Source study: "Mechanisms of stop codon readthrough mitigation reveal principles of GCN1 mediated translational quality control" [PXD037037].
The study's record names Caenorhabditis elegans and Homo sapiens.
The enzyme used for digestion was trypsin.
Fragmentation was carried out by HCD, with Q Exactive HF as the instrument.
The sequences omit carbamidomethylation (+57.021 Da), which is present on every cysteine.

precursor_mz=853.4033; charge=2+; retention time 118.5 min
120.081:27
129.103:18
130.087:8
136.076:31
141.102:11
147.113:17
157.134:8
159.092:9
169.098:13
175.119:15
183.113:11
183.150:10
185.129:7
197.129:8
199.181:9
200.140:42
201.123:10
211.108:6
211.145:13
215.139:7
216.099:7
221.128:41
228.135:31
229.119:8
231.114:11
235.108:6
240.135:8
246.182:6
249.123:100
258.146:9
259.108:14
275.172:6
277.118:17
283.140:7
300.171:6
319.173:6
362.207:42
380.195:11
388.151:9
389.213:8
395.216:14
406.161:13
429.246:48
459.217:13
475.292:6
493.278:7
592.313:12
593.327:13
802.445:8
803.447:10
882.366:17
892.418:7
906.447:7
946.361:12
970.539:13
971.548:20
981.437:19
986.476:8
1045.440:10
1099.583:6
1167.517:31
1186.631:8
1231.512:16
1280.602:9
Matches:
#1 TFLIWVNEEDHM[+15.9949]R: 99%
Mods: oxidation on M12
Monoisotopic mass: 1704.7930 Da
Error: -0.6 ppm
Share of listed intensity explained: 41%
Backbone bonds with an ion: 7 of 12
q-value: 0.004
Interpreted peaks: F immonium (120.08), W immonium (159.09), y1 (175.12), a2 (221.13), b2-H2O (231.11), b2 (249.12), b3 (362.21), y3-CH4SO (395.22), y3 (459.22), b4 (475.29), y7-CH4SO (882.37), y7 (946.36), y8-CH4SO (981.44), y8 (1045.44), y9-CH4SO (1167.52), y9 (1231.51), y10-CH4SO (1280.60)